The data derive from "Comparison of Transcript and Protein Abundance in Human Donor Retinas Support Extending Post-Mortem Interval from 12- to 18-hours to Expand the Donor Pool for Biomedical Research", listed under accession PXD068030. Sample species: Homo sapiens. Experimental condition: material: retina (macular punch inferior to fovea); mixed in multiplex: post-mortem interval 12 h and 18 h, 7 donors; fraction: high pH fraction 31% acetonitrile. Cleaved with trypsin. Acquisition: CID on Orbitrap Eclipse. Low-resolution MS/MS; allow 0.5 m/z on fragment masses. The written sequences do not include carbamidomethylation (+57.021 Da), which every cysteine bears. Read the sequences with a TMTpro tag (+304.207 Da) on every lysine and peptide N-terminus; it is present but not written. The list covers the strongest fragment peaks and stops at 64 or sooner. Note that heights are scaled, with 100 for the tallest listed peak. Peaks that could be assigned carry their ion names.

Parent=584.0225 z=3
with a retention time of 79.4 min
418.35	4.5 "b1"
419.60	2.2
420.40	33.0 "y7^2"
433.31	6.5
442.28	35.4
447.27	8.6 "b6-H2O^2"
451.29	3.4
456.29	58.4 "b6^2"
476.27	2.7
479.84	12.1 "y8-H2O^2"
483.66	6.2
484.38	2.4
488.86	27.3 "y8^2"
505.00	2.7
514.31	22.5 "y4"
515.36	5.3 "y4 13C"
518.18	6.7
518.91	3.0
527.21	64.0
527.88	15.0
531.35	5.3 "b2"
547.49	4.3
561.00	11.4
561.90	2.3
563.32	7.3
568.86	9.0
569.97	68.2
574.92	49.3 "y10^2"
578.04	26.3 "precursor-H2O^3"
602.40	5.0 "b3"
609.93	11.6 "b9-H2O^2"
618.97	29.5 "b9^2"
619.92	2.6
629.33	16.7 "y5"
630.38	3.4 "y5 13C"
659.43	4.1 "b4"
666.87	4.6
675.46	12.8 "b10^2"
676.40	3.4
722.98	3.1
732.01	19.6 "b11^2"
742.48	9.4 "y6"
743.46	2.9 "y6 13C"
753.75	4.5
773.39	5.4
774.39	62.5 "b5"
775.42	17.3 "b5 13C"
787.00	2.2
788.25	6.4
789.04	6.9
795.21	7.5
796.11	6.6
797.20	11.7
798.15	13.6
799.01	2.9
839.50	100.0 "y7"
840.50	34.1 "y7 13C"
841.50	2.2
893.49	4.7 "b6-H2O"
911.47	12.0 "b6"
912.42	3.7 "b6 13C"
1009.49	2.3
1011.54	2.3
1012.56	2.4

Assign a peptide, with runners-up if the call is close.
LLAGDHPIDLLLR
Chance of being right: 99%

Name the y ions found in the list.
y4, y5, y6, y7, y8 and y10.

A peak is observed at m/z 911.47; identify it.
You are looking at b6 at m/z 911.47, which corresponds to the first 6 residues (LLAGDH), charge 1+.